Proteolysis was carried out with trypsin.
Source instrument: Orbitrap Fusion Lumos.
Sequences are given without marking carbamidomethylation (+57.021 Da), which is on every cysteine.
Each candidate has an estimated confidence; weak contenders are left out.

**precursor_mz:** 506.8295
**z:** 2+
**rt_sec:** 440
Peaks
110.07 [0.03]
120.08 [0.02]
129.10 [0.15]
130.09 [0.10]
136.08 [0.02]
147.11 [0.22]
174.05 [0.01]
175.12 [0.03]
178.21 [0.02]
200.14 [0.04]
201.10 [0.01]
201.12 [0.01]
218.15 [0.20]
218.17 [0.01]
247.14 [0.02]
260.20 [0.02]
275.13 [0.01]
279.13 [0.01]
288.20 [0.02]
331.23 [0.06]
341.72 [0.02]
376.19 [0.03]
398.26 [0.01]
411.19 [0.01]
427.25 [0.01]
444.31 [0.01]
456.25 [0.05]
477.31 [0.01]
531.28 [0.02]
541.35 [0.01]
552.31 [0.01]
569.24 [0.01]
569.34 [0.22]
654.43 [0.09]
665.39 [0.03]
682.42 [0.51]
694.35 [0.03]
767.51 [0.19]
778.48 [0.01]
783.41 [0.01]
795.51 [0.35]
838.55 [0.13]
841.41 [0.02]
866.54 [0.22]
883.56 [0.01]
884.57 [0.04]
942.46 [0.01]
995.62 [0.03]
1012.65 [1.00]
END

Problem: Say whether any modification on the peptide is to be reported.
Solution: No modifications to list.

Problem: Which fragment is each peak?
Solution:
m/z 1012.65: precursor+
m/z 682.42: b6+
m/z 795.51: b7+
m/z 569.34: b5+
m/z 866.54: b8+
m/z 147.11: y1+
m/z 218.15: y2+
m/z 767.51: a7+
m/z 129.10: y1-H2O+
m/z 838.55: a8+
m/z 130.09: y1-NH3+
m/z 654.43: a6+
m/z 331.23: y3+
m/z 456.25: b4+
m/z 200.14: y2-H2O+
m/z 665.39: b6-NH3+
m/z 341.72: b6++
m/z 778.48: b7-NH3+
m/z 398.26: b7++
m/z 541.35: a5+
m/z 552.31: b5-NH3+
m/z 201.12: y2-NH3+
m/z 427.25: internal AELL
m/z 444.31: y4+

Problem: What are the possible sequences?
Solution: RVAELLLAK - almost certain

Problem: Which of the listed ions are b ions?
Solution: b4, b5, b6, b7 and b8.

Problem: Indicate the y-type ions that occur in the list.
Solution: y1, y2, y3 and y4.